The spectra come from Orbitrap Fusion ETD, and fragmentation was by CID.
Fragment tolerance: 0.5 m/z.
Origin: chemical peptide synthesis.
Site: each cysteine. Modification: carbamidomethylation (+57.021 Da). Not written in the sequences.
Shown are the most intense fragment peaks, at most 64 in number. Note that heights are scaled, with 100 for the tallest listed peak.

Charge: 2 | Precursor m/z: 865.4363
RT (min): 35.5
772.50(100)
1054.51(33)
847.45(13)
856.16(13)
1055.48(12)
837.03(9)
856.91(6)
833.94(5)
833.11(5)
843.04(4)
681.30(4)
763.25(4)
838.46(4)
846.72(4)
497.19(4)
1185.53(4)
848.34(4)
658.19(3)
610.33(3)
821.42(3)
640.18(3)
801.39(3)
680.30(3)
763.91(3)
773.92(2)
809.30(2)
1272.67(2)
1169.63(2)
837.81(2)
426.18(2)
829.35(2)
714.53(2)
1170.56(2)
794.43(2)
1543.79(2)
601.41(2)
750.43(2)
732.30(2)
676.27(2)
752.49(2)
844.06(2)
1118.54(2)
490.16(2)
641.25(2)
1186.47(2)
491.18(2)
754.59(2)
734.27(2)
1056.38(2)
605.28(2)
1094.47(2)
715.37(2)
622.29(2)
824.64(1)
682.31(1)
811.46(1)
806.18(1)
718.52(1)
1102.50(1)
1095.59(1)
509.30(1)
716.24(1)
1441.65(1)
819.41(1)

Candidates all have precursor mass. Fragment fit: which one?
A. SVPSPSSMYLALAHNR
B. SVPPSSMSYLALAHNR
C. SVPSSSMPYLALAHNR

Answer: C
b and y ions matched in the spectrum: 9 for A, 8 for B and 13 for C.

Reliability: very high
Identified fragments: y3 = 426.18, y4 = 497.19, y5 = 610.33, b7-H2O = 658.19, y12++ = 680.30, y6 = 681.30, y6 13C = 682.31, y14++ = 772.50, y7 = 794.43, precursor-H2O++ = 856.16, y9 = 1054.51, y9 13C = 1055.48, y10 = 1185.53, y10 13C = 1186.47, y11 = 1272.67, b14 = 1441.65